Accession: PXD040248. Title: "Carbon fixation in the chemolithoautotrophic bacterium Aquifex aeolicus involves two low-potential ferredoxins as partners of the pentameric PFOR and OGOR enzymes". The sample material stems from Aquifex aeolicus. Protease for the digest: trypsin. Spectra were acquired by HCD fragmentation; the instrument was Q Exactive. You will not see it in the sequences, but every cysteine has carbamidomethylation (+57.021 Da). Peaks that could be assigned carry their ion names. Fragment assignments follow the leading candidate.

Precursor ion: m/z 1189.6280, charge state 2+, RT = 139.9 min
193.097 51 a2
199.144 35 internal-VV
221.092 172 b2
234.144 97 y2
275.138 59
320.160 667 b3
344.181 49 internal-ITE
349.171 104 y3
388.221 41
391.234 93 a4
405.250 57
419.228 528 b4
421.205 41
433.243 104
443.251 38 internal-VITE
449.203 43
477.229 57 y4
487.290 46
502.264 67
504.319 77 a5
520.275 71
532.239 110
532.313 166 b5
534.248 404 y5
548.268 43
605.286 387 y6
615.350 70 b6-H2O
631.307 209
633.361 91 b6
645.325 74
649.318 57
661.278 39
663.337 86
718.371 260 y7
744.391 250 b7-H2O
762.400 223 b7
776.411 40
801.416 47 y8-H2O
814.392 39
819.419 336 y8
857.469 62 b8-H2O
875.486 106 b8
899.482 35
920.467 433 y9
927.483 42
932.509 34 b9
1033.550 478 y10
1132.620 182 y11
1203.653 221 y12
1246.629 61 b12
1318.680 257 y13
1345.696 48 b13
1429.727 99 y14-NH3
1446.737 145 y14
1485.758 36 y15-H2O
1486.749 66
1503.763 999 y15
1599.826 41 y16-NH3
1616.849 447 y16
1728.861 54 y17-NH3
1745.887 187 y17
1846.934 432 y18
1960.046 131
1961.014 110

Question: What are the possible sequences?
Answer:
- GYVVITEIGQDAVLTTLAGQDSK - very strong

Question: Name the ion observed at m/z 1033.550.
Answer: m/z 1033.550 is y10: the last 10 residues (LTTLAGQDSK), charge 1+.

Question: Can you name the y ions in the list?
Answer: y2, y3, y4, y5, y6, y7, y8, y9, y10, y11, y12, y13, y14, y15, y16, y17 and y18.

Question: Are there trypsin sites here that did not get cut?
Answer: Zero missed sites.

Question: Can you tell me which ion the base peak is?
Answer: m/z 1503.763 is assigned as y15, that is, the last 15 residues (GQDAVLTTLAGQDSK), charge 1+.